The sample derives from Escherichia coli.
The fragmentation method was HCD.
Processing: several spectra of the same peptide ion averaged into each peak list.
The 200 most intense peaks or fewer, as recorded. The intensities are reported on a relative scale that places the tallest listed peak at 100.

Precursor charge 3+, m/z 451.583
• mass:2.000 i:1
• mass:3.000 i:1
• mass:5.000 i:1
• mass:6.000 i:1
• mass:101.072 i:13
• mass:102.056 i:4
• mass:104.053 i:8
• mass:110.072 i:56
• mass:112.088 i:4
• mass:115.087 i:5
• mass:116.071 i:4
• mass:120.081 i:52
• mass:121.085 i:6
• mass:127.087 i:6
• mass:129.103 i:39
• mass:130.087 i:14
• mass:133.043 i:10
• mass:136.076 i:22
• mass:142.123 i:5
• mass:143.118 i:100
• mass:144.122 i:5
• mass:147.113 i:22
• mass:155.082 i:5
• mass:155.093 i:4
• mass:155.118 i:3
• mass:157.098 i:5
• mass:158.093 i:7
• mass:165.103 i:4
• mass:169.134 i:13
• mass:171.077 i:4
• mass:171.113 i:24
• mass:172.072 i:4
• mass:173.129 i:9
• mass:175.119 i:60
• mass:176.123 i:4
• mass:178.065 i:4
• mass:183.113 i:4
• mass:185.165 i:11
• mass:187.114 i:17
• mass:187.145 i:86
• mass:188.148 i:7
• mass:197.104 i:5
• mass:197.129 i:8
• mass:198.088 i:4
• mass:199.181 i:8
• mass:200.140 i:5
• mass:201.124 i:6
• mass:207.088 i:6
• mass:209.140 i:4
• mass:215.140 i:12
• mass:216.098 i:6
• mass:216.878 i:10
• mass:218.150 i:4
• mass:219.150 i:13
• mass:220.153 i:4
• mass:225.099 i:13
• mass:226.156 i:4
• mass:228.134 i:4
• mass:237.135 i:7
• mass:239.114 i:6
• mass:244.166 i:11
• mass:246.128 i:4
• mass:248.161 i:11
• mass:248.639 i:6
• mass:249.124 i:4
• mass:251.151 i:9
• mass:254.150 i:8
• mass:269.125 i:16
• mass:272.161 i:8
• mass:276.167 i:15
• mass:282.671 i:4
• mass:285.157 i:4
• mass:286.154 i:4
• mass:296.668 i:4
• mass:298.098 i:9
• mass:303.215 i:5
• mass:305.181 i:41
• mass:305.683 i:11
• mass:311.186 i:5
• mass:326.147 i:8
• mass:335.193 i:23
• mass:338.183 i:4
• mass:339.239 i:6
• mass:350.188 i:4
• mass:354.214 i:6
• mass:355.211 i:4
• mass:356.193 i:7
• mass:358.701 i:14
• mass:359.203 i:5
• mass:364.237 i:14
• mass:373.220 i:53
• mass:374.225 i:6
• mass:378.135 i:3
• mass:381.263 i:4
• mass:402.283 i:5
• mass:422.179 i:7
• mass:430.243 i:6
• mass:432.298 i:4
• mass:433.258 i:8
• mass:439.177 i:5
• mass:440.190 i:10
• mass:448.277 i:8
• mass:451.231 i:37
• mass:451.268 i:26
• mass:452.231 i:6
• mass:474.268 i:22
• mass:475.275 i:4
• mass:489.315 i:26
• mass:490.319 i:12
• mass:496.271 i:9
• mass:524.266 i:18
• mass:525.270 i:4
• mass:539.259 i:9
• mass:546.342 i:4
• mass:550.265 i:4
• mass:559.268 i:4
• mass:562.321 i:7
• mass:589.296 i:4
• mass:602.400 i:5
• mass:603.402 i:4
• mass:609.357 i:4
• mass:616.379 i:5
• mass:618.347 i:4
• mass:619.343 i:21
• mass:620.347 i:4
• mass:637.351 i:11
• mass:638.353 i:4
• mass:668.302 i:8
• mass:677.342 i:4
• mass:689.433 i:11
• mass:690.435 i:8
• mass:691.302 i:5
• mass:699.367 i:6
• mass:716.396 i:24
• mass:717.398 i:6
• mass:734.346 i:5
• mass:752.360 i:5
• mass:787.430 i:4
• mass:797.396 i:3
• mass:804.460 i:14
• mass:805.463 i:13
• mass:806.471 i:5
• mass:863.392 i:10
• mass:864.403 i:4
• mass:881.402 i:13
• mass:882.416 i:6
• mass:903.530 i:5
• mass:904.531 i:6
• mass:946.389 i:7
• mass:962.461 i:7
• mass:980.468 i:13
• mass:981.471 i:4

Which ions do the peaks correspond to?
147.11 is y1+ +K; 248.16 is y2+ +T; 335.19 is y3+ +S; 448.28 is y4+ +I; 562.32 is y5+ +N; 619.34 is y6+ +G; 716.40 is y7+ +P; 358.70 is y7++; 364.24 is b3+ +LLH; 524.27 is b4+ +C[Carbamidomethyl]; 637.35 is b5+ +L; 129.10 is y1-H2O+; 130.09 is y1-NH3+; 116.07 is y2-NH3++; 699.37 is y7-NH3+; 350.19 is y7-NH3++; 199.18 is a2+; 496.27 is a4+; 609.36 is a5+; 110.07 is immonium H; 133.04 is immonium C(cam); 359.20 is y7++ M+1; 525.27 is b4+ M+1; 620.35 is y6+ M+1; 638.35 is b5+ M+1; 717.40 is y7+ M+1

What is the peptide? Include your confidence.
LLHC[Carbamidomethyl]LPGNISTK
Match probability: 99%